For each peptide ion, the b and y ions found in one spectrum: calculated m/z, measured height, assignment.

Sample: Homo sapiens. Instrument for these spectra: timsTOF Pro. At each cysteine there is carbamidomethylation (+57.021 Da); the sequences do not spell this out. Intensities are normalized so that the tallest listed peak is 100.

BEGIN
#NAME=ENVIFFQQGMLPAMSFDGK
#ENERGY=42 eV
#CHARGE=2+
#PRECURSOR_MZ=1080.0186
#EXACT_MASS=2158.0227
# m/e;RA;ion
319.161;64.1;y3
343.161;80.9;b3
456.245;69.5;b4
466.230;44.3;y4
553.262;82.4;y5
603.314;84.7;b5
684.302;53.4;y6
750.382;38.9;b6
852.392;100.0;y8
878.441;37.4;b7
965.476;33.6;y9
1006.499;72.5;b8
1063.521;80.9;b9
1096.517;72.5;y10
1153.538;52.7;y11
1194.561;64.9;b10
1281.597;49.6;y12
1307.645;48.1;b11
END

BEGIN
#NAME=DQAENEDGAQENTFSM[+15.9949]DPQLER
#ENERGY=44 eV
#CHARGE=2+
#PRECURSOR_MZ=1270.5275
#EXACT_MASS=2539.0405
# m/e;RA;ion
642.357;91.8;y5
687.258;88.8;b6
757.384;35.7;y6
991.451;100.0;y8
1239.567;55.1;y10
END

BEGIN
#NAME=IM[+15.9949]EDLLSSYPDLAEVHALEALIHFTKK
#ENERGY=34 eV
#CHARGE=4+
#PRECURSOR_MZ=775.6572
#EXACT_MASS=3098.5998
# m/e;RA;ion
505.196;69.8;b4
618.280;100.0;b5
731.364;31.9;b6
853.983;47.4;y15^2
1016.565;72.4;y18^2
END

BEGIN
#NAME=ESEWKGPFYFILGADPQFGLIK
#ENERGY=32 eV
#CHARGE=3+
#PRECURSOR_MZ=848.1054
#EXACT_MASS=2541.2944
# m/e;RA;ion
430.302;41.2;y4
562.756;49.0;b9^2
577.371;60.1;y5
579.830;54.2;y11^2
636.290;50.3;b10^2
692.832;85.0;b11^2
749.374;100.0;b12^2
802.482;43.1;y7
870.917;59.5;b15^2
917.509;35.3;y8
988.546;15.0;y9
1045.568;29.4;y10
1085.518;63.4;b19^2
1158.652;34.0;y11
1163.617;86.9;y20^2
END

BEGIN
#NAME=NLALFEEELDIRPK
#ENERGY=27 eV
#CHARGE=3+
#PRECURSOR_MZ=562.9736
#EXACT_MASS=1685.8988
# m/e;RA;ion
228.134;48.0;b2
244.166;42.1;y2
299.171;71.9;b3
314.692;42.1;y5^2
400.267;43.9;y3
412.255;24.4;b4
500.277;97.8;y8^2
513.351;21.3;y4
564.798;52.9;y9^2
628.378;73.3;y5
638.333;49.8;y10^2
694.875;55.7;y11^2
722.378;47.5;b12^2
730.393;100.0;y12^2
741.462;25.3;y6
786.935;35.3;y13^2
817.409;9.1;b7
870.504;38.5;y7
999.547;18.6;y8
1128.589;11.3;y9
END

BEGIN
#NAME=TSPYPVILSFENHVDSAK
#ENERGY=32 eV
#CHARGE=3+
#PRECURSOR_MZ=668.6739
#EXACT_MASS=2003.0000
# m/e;RA;ion
305.182;33.3;y3
420.209;46.8;y4
449.203;43.9;b4
519.277;100.0;y5
567.265;23.2;y10^2
623.807;55.3;y11^2
645.324;35.4;b6
656.336;33.8;y6
680.349;42.2;y12^2
729.883;42.6;y13^2
743.372;25.3;b13^2
770.379;27.4;y7
778.409;28.3;y14^2
859.941;32.1;y15^2
899.422;19.8;y8
908.467;40.1;y16^2
1133.522;27.9;y10
1246.606;8.0;y11
END

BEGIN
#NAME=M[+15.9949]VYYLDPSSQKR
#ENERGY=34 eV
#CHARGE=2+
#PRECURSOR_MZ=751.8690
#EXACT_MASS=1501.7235
# m/e;RA;ion
410.174;100.0;b3
573.238;8.7;b4
702.389;40.8;y6
801.349;66.0;b6
817.416;79.6;y7
930.500;38.8;y8
1093.564;28.1;y9
1256.627;80.6;y10
END